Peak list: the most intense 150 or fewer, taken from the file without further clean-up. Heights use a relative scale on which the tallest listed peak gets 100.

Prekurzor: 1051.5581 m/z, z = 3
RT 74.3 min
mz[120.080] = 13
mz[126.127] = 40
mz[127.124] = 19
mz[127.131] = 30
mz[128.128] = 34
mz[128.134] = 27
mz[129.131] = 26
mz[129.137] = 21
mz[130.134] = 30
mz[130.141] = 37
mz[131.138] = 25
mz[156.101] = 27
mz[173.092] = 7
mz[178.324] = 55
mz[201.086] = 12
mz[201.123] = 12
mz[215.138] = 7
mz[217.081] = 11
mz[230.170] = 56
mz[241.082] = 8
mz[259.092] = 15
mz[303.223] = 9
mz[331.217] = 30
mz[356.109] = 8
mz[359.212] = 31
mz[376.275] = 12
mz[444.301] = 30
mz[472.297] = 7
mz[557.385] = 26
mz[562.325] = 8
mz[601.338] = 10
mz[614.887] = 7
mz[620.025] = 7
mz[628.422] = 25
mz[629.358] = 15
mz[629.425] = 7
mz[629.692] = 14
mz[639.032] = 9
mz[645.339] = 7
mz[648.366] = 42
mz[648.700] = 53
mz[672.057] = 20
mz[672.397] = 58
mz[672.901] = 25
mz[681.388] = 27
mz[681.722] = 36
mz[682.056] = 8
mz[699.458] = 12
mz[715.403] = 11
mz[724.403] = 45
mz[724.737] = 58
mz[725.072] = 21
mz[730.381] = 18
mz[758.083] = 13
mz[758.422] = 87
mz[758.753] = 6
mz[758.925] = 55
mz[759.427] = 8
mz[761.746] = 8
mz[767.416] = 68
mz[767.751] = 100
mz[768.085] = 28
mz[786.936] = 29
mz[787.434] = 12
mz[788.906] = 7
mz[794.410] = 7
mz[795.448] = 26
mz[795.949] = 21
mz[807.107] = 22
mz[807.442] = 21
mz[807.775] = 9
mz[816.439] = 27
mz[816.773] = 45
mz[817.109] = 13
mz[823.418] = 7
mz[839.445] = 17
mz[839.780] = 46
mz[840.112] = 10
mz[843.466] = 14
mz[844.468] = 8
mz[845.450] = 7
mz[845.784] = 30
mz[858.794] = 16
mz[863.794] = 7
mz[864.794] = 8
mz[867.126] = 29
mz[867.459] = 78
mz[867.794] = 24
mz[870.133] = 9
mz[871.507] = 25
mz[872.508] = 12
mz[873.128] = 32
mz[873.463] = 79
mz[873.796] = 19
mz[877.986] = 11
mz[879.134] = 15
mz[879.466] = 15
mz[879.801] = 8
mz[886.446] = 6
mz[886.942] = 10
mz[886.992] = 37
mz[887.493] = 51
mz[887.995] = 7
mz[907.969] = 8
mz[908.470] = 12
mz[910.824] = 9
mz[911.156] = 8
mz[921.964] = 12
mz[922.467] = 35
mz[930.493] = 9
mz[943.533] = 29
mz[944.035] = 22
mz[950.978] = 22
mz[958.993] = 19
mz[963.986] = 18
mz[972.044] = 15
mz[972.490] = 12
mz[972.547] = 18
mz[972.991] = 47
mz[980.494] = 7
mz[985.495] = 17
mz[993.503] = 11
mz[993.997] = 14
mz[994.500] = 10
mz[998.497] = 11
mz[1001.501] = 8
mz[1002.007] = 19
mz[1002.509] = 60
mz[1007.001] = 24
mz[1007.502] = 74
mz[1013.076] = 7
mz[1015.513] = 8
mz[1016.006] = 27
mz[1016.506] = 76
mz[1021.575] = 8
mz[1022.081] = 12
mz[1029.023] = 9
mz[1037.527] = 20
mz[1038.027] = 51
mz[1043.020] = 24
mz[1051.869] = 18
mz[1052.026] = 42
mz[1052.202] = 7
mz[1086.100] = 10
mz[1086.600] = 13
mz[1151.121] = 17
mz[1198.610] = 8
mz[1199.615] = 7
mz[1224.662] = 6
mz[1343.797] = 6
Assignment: [TMT6plex]-TLLAAGDK[TMT6plex]DGDGK[Lactyl]IGVEEFSTLVAES (prob. 0.75)
Neutral mass: 3151.652 Da
Fragment annotation: b11 2+ 758.422, b9 2+ 672.397, intact tag 230.170, b11 2+ isotope 758.925, b13 2+ isotope 887.493, tag reporter 126.127, tag reporter 130.141, b13 2+ 886.992, tag reporter 128.128, b2 444.301, tag reporter 127.131, tag reporter 130.134, b1 331.217, b14 2+ 943.533, b12 2+ 786.936, tag reporter 128.134, b3 557.385, tag reporter 129.131, b4 628.422, b9 2+ isotope 672.901, b7 871.507, tag reporter 131.138, b14 2+ isotope 944.035, tag reporter 129.137, tag reporter 127.124, b15 2+ isotope 972.547, b15 2+ 972.044, Imm-F 120.080, b17 2+ isotope 1086.600, b5 699.458, b12 2+ isotope 787.434, b7 isotope 872.508, b16 2+ isotope 1022.081, y2-H2O 217.081, b13-H2O 2+ 877.986, b17 2+ 1086.100, a1 303.223, b16 2+ 1021.575, b11 2+ 2nd isotope 759.427, GDK[TMT6plex]D internal 645.339, b8 2+ 614.887, b13 2+ 2nd isotope 887.995, b4 isotope 629.425, b9 1343.797

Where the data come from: Taxonomy: Mus musculus. The sample: strain: C57BL/6J; material: quadriceps muscle; extract: TiO2 phosphopeptide enrichment (acetyl-lysine flow-through); sex: female; mixed groups: young, aged, aged + Corylin, pooled reference. Digestion enzyme: trypsin. Tandem mass spectra were obtained on Orbitrap Fusion Lumos.